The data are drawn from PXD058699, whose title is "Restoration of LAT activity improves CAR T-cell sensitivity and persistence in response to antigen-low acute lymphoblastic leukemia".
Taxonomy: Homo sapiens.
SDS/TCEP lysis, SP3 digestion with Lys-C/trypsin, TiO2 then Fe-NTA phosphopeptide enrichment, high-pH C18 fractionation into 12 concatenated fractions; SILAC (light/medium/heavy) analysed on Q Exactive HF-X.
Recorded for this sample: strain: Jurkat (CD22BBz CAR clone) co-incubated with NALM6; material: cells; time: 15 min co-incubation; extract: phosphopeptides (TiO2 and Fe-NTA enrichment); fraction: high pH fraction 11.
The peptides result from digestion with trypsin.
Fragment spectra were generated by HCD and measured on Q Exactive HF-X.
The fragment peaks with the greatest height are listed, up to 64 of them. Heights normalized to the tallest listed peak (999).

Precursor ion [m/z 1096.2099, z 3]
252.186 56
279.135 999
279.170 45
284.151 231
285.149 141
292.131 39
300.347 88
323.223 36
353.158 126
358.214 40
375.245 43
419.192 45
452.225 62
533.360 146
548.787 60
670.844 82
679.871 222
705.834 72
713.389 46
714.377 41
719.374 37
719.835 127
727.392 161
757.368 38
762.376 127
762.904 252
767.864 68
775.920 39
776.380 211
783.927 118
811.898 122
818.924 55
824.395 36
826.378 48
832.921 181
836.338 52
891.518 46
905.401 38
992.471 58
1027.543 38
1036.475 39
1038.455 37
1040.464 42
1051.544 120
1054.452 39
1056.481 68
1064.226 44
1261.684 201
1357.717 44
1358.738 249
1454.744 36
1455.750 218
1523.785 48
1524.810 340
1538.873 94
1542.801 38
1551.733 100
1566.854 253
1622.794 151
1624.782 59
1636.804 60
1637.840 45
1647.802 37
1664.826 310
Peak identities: 252.186 [y2+]; 323.223 [y3+]; 533.360 [y5+]; 891.518 [y8+]; 1051.544 [y9+]; 1261.684 [y11+]; 1358.738 [y12+]; 679.871 [y12++]; 1622.794 [y14+]; 811.898 [y14++]; 353.158 [b3+]; 452.225 [b4+]; 1027.543 [b9+]; 719.835 [b12++]; 1551.733 [b13+]; 776.380 [b13++]; 1664.826 [b14+]; 832.921 [b14++]; 714.377 [y13-H3PO4++]; 1524.810 [y14-H3PO4+]; 762.904 [y14-H3PO4++]; 548.787 [b10-H3PO4++]; 670.844 [b12-H3PO4++]; 727.392 [b13-H3PO4++]; 767.864 [b13-NH3++]; 1566.854 [b14-H3PO4+]; 1647.802 [b14-NH3+]; 783.927 [b14-H3PO4++]; 824.395 [b14-NH3++]; 358.214 [int PFL]
Ranking: {"TNHVEGNR[+6.0201]LS[+79.9663]PFLIPS[+79.9663]PPIC[+57.0215]QTEPLATK[+4.0251]": "secure"}
Calculated mass: 3285.5904 Da
Intensity explained: 56%
Backbone bonds with an ion: 13 of 27
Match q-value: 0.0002
Protein's organism: Homo sapiens
Order taken from the database: T1-H3, E5-L9, S10-F12, P15-S16, P18-I19, Q21-E23, P24-L25, T27-K28